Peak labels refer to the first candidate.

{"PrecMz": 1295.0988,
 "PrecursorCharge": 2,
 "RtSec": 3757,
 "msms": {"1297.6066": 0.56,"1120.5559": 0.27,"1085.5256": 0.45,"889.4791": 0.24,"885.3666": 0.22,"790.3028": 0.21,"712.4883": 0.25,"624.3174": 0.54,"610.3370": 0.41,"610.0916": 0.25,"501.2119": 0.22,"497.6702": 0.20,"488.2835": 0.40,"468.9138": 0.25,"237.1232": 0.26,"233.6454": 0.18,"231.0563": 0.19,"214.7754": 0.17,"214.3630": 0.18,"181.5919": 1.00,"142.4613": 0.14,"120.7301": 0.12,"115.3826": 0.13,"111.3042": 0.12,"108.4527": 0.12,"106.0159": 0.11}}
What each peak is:
- y5, 488.2835
- y9, 889.4791
- y11 +C(cam)A, 1120.5559
- b9, 1085.5256
- b11 +PD, 1297.6066
- b16-H2O²⁺, 885.3666
- a2, 237.1232
Ranked matches:
1. TYTESYIARPDGDC(cam)ASSLNGGNIK, probability 60%
2. other, probability 40%

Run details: Organism of origin: Homo sapiens. Sample conditions: strain: HCCLM3; material: cells; treatment: ionizing irradiation; extract: CRTC2 pull-down, tryptic digest. Digest: trypsin. Fragmentation by HCD; spectra measured on Orbitrap Eclipse.